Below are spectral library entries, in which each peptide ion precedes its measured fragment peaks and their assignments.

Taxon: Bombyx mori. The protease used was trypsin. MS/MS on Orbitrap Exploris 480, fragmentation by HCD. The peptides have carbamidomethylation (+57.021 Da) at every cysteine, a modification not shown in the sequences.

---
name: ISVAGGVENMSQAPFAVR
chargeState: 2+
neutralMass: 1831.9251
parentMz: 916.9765
msms:
  157.134: 4
  159.093: 6
  159.113: 7  # int(SV-CO)
  162.528: 4
  171.114: 12  # int(VA)
  173.130: 10  # a2
  175.120: 39  # y1
  183.114: 10  # b2-H2O
  187.109: 9  # int(SV)
  197.130: 5
  201.125: 30  # b2
  204.088: 11
  214.120: 4  # int(GGV)
  216.099: 4  # int(SQ)
  237.161: 4
  240.135: 4  # int(SVA-H2O)
  242.152: 8
  244.094: 29  # int(EN)
  248.162: 4
  251.123: 7
  255.174: 4
  257.162: 13  # y2-NH3
  258.145: 9  # int(SVA)
  274.189: 13  # y2
  282.183: 50  # b3-H2O
  285.158: 15  # int(VAGG)
  289.164: 16
  297.158: 6  # int(QAP)
  300.195: 14  # b3
  301.189: 5
  311.175: 6
  315.169: 7  # int(SVAG)
  343.163: 4  # int(VEN)
  343.237: 4  # a4
  345.227: 11  # y3
  354.180: 25
  356.234: 3
  371.232: 7  # b4
  372.188: 5
  375.136: 9  # int(ENM)
  386.208: 4
  390.238: 4
  409.222: 7
  414.199: 6
  425.263: 4
  443.264: 4
  444.311: 5
  453.249: 13
  457.278: 4  # a6
  467.264: 7  # b6-H2O
  471.259: 6
  476.191: 9
  483.221: 4
  485.277: 6  # b6
  504.187: 17
  511.215: 4
  556.353: 4
  572.317: 6
  582.294: 4
  589.350: 71  # y5
  635.226: 7
  659.283: 4
  660.389: 37  # y6
  686.393: 8
  706.262: 7
  760.388: 4
  771.430: 4
  788.448: 23  # y7
  802.390: 9
  856.451: 4
  858.461: 5  # y8-NH3
  874.431: 3
  875.480: 70  # y8
  880.467: 15
  888.432: 5
  898.481: 24
  899.472: 17
  900.424: 4
  929.493: 4
  958.478: 4  # b10
  980.490: 9
  981.479: 4
  994.498: 4
  1006.521: 34  # y9
  1103.538: 5  # y10-NH3
  1120.565: 61  # y10
  1127.553: 11
  1198.596: 17
  1231.607: 8  # y11-H2O
  1232.583: 9  # y11-NH3
  1249.609: 100  # y11
  1260.575: 6
  1329.641: 6
  1348.676: 19  # y12
  1405.702: 34  # y13
  1445.711: 7
  1462.722: 82  # y14
  1533.758: 41  # y15
  1628.796: 4
  1632.841: 5  # y16
Confidence in the match: 0.99

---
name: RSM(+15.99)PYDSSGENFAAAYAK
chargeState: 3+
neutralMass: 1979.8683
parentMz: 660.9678
msms:
  158.094: 11
  159.077: 11
  159.094: 8
  169.099: 7
  171.066: 8
  175.120: 74
  177.124: 10
  187.072: 20
  187.109: 21
  196.093: 8  # b3 2+
  200.140: 7  # y2-H2O
  201.124: 14  # y2-NH3
  214.119: 11  # int(AAA)
  218.151: 40  # y2
  226.084: 8
  229.130: 10
  233.096: 15
  233.129: 15
  234.124: 17
  235.108: 12
  244.094: 9
  244.166: 7
  246.182: 9
  261.091: 20
  262.120: 9
  264.086: 13
  290.152: 8  # int(FAA)
  299.182: 9
  301.116: 7  # int(GEN)
  306.149: 11  # int(AAY)
  312.155: 37
  313.130: 11
  322.189: 11
  347.231: 10
  349.188: 7
  357.252: 11
  376.151: 20  # int(PYD)
  377.183: 10  # int(AAAY)
  381.216: 34  # y3
  383.234: 11
  391.178: 100  # b3
  393.201: 14
  394.202: 19
  395.197: 18
  396.185: 16
  415.197: 8
  452.254: 31  # y4
  460.316: 9
  475.231: 9
  496.253: 7
  509.205: 25
  510.270: 8
  523.292: 47  # y5
  524.286: 10
  594.338: 69
  595.331: 18
  616.321: 24
  623.297: 7  # a5
  625.308: 10
  642.339: 44
  643.323: 63
  651.298: 25  # b5
  651.827: 8
  657.344: 14
  702.326: 35  # b6-CH4SO
  741.400: 36  # y7
  742.394: 10
  766.324: 52  # b6
  785.394: 7
  789.348: 10
  816.398: 8
  820.390: 11
  835.341: 13  # b7-H2O
  848.387: 8
  853.359: 23  # b7
  855.438: 35  # y8
  873.446: 8
  876.392: 10  # b8-CH4SO
  909.441: 10
  912.392: 9  # a8
  917.439: 8
  933.412: 14  # b9-CH4SO
  940.388: 16  # b8
  948.454: 11
  984.476: 7  # y9
  997.409: 27  # b9
  999.487: 15
  1008.518: 7
  1024.479: 8  # y10-NH3
  1030.522: 9
  1032.513: 7
  1034.461: 7
  1041.507: 12  # y10
  1061.531: 7
  1062.472: 13
  1063.454: 8
  1126.451: 26  # b10
  1128.507: 7
  1176.501: 9  # b11-CH4SO
  1240.499: 17  # b11
Confidence in the match: 0.99

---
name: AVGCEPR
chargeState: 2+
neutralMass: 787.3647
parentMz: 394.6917
msms:
  84.045: 17  # imm(E-H2O)
  84.081: 42
  86.061: 3
  86.097: 31
  87.056: 2
  88.040: 8
  101.072: 6
  102.056: 4  # imm(E)
  105.067: 9
  110.072: 24
  112.088: 4  # imm(R-NH3)
  115.088: 4
  116.035: 3
  116.072: 3
  120.082: 7
  127.051: 3
  129.067: 7
  129.103: 58
  130.087: 24
  133.044: 5  # imm(C(cam))
  134.046: 18
  136.076: 7
  140.072: 4
  143.104: 2
  143.119: 92  # a2
  145.062: 3
  147.114: 33
  157.099: 5
  158.094: 5  # y1-NH3
  171.114: 20  # b2
  173.057: 3
  175.120: 19  # y1
  181.063: 3
  183.015: 5
  183.151: 8
  185.094: 4
  185.166: 2
  186.125: 2
  199.072: 3
  199.183: 2
  210.027: 9
  211.145: 9
  216.100: 5
  217.084: 5
  218.061: 3
  226.121: 5
  228.136: 4  # b3
  235.094: 17
  237.136: 3
  240.135: 7
  243.139: 2
  246.156: 2
  246.183: 4
  248.071: 4
  255.146: 12  # y2-NH3
  257.162: 3
  258.146: 7
  263.673: 4
  272.173: 31  # y2
  274.190: 2
  283.143: 4
  297.948: 4
  301.156: 3
  312.193: 3
  337.217: 9
  339.242: 4
  356.184: 3
  364.166: 3
  366.228: 11
  371.240: 5
  376.162: 6
  383.204: 2  # y3-H2O
  386.702: 3
  401.217: 4  # y3
  412.186: 3
  424.222: 3
  427.226: 3
  430.194: 8
  445.234: 13
  446.261: 2
  470.304: 2
  487.151: 3
  488.311: 6
  497.243: 3
  509.311: 4
  536.322: 4
  537.310: 4
  543.284: 10
  554.334: 4
  555.321: 4
  561.247: 6  # y4
  573.326: 7
  616.408: 3
  618.271: 100  # y5
  624.211: 4
  662.326: 3
  673.430: 3
  687.374: 3
  711.243: 6
  717.339: 4  # y6
Confidence in the match: 0.99

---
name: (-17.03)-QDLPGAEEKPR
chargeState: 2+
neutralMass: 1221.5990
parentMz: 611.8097
msms:
  127.088: 5
  128.108: 5
  129.067: 2
  129.103: 18
  130.087: 7
  133.044: 2
  136.077: 20
  141.103: 3
  143.119: 2
  147.114: 12
  155.083: 16
  158.094: 4  # y1-NH3
  159.093: 6
  159.114: 5
  169.098: 3
  171.114: 3
  171.151: 4
  173.093: 3
  175.121: 17  # y1
  179.047: 4
  180.103: 15
  183.151: 2
  185.167: 3
  186.125: 3
  189.125: 5
  191.086: 2
  193.135: 15
  197.130: 3
  201.089: 2
  211.146: 2
  215.141: 2
  218.152: 2
  221.130: 20
  226.120: 10  # int(PGA)
  230.116: 2
  232.140: 2
  239.142: 3
  240.135: 2
  244.102: 4
  247.109: 4
  255.147: 4  # y2-NH3
  256.131: 4
  261.128: 7
  265.120: 6
  267.114: 2
  272.173: 17  # y2
  283.115: 2
  285.129: 11
  303.139: 8
  304.168: 2
  310.178: 14
  327.165: 2
  334.179: 5
  344.174: 3
  352.189: 9
  355.073: 2
  355.164: 8  # int(PGAE)
  357.070: 4
  361.201: 62
  365.199: 4  # y6 2+
  393.712: 7  # y7 2+
  400.270: 15  # y3
  410.148: 7
  428.290: 2
  433.234: 5  # y8-H2O 2+
  437.208: 5  # b4
  442.238: 100  # y8 2+
  457.213: 5
  466.784: 2
  476.294: 4
  481.216: 2
  484.205: 4  # int(PGAEE)
  494.229: 7  # b5
  498.783: 4  # y9 2+
  511.224: 3
  513.276: 2
  529.313: 16  # y4
  530.303: 54
  548.313: 15
  549.282: 2
  567.254: 2
  576.290: 2
  589.371: 5
  594.301: 50
  603.832: 4
  658.357: 22  # y5
  660.411: 12
  729.396: 16  # y6
  768.401: 2  # y7-H2O
  769.400: 3
  780.284: 3
  786.416: 55  # y7
  845.527: 2
  864.394: 3
  866.458: 3
  883.470: 46  # y8
  932.566: 5
  937.359: 3
  1011.494: 2
  1027.448: 4
Confidence in the match: 0.99

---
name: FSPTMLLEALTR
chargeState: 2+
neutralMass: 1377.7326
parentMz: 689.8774
msms:
  145.098: 3
  147.114: 6
  153.104: 3
  155.082: 5
  157.098: 5  # int(SP-CO)
  159.092: 5
  162.092: 15
  170.813: 2
  171.114: 37  # int(PT-CO)
  173.094: 5
  175.120: 18  # y1
  181.098: 29  # int(PT-H2O)
  183.148: 2
  185.093: 4  # int(SP)
  187.144: 4  # int(LT-CO)
  195.078: 3
  198.125: 2
  199.109: 47  # int(PT)
  199.132: 4
  201.124: 2
  205.102: 6  # int(TM-CO)
  207.114: 40  # a2
  215.141: 3  # int(LT)
  216.137: 4
  217.139: 5  # int(ML-CO)
  228.297: 2
  230.115: 5
  233.098: 7  # int(TM)
  235.110: 12  # b2
  243.136: 3  # int(LE)
  245.133: 5  # int(ML)
  246.184: 3
  259.142: 4  # y2-NH3
  268.131: 5  # int(SPT-H2O)
  268.165: 3
  276.168: 8  # y2
  286.142: 4  # int(SPT)
  307.144: 2
  312.140: 30  # int(PTM-H2O)
  312.187: 4
  330.150: 25  # int(PTM)
  372.229: 3  # y3-NH3
  389.254: 8  # y3
  415.241: 7
  417.180: 4  # int(SPTM)
  427.256: 3  # int(LLEA)
  443.232: 21  # int(PTML)
  460.291: 33  # y4
  564.246: 3
  572.827: 9  # y10 2+
  589.335: 60  # y5
  666.357: 3
  672.342: 3
  677.336: 3  # b6
  685.379: 3
  702.263: 4
  702.419: 100  # y6
  815.311: 5
  815.504: 84  # y7
  815.659: 2
  946.545: 72  # y8
  1003.575: 3
  1029.588: 3  # y9-H2O
  1040.762: 2
  1047.593: 59  # y9
  1057.573: 12
  1126.629: 4  # y10-H2O
  1144.647: 50  # y10
  1146.629: 4
  1231.684: 5  # y11
Confidence in the match: 0.99

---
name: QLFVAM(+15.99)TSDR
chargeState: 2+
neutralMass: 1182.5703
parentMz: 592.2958
msms:
  127.088: 6
  129.067: 5
  129.103: 14
  130.087: 6
  136.077: 18
  141.067: 2
  143.118: 4
  147.114: 9
  152.108: 2
  155.082: 6
  158.094: 3  # y1-NH3
  159.093: 4
  169.134: 5
  171.114: 16
  175.120: 28  # y1
  181.098: 9
  185.166: 2
  187.145: 5
  196.146: 24
  197.130: 22
  199.109: 12
  211.146: 4
  214.157: 35  # a2
  215.140: 2
  219.151: 10
  221.130: 2
  224.141: 19  # b2-H2O
  225.123: 4  # b2-NH3
  233.167: 7
  238.120: 8
  239.141: 2
  242.152: 13  # b2
  247.146: 3
  249.161: 3
  256.131: 8
  261.161: 3
  290.149: 1  # y2
  293.651: 2
  294.184: 6
  310.178: 3
  323.210: 2
  341.221: 3
  344.200: 3
  351.206: 6
  369.219: 2
  371.210: 8  # b3-H2O
  372.194: 9  # b3-NH3
  377.179: 4  # y3
  389.222: 8  # b3
  409.211: 2
  420.226: 2
  427.222: 10
  442.284: 2
  443.269: 4
  449.226: 2
  461.203: 2  # y4-NH3
  466.234: 2
  470.279: 3  # b4-H2O
  471.263: 4  # b4-NH3
  478.229: 11  # y4
  484.246: 3
  486.198: 2
  489.244: 2
  506.760: 8
  530.298: 2
  534.238: 2
  548.315: 3
  551.292: 7
  561.267: 9  # y5-CH4SO
  569.270: 4
  574.305: 3
  575.248: 2
  583.292: 8  # precursor-H2O 2+
  586.298: 100
  605.280: 4
  625.265: 9  # y5
  632.304: 35  # y6-CH4SO
  678.294: 2  # y6-H2O
  683.321: 2
  684.310: 2
  696.303: 35  # y6
  701.327: 25
  731.373: 21  # y7-CH4SO
  795.372: 16  # y7
  814.411: 20
  840.378: 2
  848.455: 2
  851.427: 2
  878.443: 44  # y8-CH4SO
  898.444: 2
  904.420: 2
  915.459: 18
  924.443: 2
  925.442: 5
  942.442: 24  # y8
  951.409: 1
  991.522: 3  # y9-CH4SO
  1012.516: 3
  1055.525: 2  # y9
  1069.528: 5
Confidence in the match: 0.99